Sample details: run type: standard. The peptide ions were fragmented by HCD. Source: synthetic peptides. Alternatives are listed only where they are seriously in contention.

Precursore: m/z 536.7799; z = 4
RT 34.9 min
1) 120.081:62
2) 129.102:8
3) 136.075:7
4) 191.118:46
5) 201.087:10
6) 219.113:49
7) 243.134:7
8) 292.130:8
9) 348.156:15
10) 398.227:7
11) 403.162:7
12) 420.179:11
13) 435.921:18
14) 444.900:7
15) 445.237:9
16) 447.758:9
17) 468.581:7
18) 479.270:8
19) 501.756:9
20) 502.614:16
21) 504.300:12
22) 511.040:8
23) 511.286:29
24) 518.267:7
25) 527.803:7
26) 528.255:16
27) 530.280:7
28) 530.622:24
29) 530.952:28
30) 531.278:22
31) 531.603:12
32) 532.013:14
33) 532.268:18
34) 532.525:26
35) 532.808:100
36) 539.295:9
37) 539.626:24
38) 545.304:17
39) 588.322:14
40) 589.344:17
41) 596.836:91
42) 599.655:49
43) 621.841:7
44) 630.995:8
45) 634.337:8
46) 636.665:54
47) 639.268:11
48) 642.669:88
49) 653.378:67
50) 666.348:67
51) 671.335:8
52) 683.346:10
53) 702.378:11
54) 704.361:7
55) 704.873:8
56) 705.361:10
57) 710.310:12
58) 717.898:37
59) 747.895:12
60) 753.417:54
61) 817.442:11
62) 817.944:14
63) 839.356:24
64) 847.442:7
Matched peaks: y7²⁺ (447.76); y8²⁺ (504.30); y9²⁺ (532.81); y10²⁺ (596.84); y10³⁺ (398.23); y11²⁺ (653.38); y11³⁺ (435.92); y12²⁺ (717.90); y13²⁺ (753.42); y13³⁺ (502.61); y14²⁺ (817.44); y14³⁺ (545.30); y15³⁺ (599.66); y16³⁺ (642.67); y17³⁺ (666.35); b2 (219.11); b3 (348.16); b6 (710.31); b7 (839.36); y10-NH3²⁺ (588.32); a2 (191.12); parent-NH3⁴⁺ (532.53); AE internal (201.09); EL internal (243.13); YQ internal (292.13); Imm-F (120.08); Imm-Y (136.08); y14²⁺+i (817.94)
Sequence: FAEYQAELQGIQHRVQAR
How sure: 0.99
Formula: C94H146N30O28
Calculated monoisotopic mass: 2143.0923 Da
Precursor error: -0.8 ppm
Explained intensity: 67%
Cleavages seen: 11 of 17
Neutral mass: 2143.090 Da
Stretches of unproven order: Q12-R18